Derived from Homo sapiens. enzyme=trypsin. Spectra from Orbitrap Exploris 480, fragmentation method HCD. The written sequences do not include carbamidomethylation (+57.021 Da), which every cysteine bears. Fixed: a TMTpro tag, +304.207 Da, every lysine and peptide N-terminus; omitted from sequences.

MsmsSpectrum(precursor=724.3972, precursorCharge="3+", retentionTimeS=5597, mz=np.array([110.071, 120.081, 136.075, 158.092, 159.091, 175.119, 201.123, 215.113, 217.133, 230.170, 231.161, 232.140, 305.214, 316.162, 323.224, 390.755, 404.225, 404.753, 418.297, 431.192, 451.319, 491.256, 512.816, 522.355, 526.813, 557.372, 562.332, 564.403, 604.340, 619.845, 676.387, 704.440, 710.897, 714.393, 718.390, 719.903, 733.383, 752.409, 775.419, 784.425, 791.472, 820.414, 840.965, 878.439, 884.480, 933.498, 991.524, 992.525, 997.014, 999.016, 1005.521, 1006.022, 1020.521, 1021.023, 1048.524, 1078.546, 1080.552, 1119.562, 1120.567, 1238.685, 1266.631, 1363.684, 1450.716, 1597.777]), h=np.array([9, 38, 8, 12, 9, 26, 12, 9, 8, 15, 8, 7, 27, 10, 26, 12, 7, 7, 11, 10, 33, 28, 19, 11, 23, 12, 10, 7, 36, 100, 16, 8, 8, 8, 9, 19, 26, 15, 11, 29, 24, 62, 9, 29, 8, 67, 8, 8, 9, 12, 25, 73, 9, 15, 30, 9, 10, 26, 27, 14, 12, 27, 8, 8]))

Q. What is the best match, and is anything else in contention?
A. RIFSPFADLSELSATGR [confident]

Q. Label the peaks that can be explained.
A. imm(F) 120.081; y1-NH3 158.092; y1 175.119; int LS 201.123; y2-NH3 215.113; b1++ 231.161; y2 232.140; cleaved tag 305.214; y3-NH3 316.162; y4 404.225; b4++ 404.753; int PFAD 431.192; y5 491.256; b6++ 526.813; b2-NH3 557.372; b7++ 562.332; y6 604.340; b8++ 619.845; b9++ 676.387; b3-NH3 704.440; b10-H2O++ 710.897; precursor-H2O+++ 718.390; b10++ 719.903; y7 733.383; b11-H2O++ 775.419; b11++ 784.425; b4-NH3 791.472; y8 820.414; b12++ 840.965; b13++ 884.480; y9 933.498; y10 1048.524; y11 1119.562; y11 M+1 1120.567; b8 1238.685; y12 1266.631; y13 1363.684; y14 1450.716; y15 1597.777

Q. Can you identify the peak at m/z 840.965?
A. At m/z 840.965: b12++, corresponding to the first 12 residues (RIFSPFADLSEL), charge 2+.

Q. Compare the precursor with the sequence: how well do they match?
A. Since the calculated m/z is 724.3975, the error works out to -0.4 ppm.